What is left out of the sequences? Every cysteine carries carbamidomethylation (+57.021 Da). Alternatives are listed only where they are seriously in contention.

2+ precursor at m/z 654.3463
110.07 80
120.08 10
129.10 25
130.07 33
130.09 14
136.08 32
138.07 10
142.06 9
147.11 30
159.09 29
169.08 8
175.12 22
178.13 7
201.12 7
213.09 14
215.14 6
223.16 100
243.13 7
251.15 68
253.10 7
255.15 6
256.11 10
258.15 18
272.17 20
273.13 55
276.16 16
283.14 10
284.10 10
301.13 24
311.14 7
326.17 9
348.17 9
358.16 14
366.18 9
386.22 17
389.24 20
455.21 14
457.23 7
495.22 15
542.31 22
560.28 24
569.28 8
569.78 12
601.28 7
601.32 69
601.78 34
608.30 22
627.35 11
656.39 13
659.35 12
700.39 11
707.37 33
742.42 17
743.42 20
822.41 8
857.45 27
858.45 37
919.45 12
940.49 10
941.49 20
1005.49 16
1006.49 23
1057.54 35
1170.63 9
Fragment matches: y(1)+ (147.11) | y(2)+ (276.16) | y(3)+ (389.24) | y(5)+ (601.32) | y(6)+ (700.39) | y(9)+ (1057.54) | y(10)+ (1170.63) | b(2)+ (251.15) | b(3)+ (366.18) | b(4)+ (495.22) | b(5)+ (608.30) | b(6)+ (707.37) | b(8)+ (919.45) | y(1)-H2O+ (129.10) | y(1)-NH3+ (130.09) | y(2)-H2O+ (258.15) | b(3)-H2O+ (348.17) | a(2)+ (223.16) | PD internal (213.09) | EI-CO internal (215.14) | EI internal (243.13) | PDI internal (326.17) | IDE internal (358.16) | PDIE internal (455.21) | DEIV internal (457.23) | H immonium (110.07)
Candidates:
1. HIDEIVPDIEK (0.99)
PTMs: none | Calculated monoisotopic mass: 1306.6769 Da | Error: +0.9 ppm | Explained intensity: 50% | Cleavages seen: 9 of 10 | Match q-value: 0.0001 | Organism: Mus musculus | Order not shown by the fragments: P7-D8

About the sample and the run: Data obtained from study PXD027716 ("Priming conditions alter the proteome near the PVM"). Sample species: Mus musculus. Sample details: strain: T. gondii ME49 expressing GFP and luciferase; material: bone marrow-derived dendritic cells; treatment: Toxoplasma gondii infection; time: 2 h post-infection. Protease: trypsin. Instrument used: Q Exactive HF. Fragmentation used: HCD.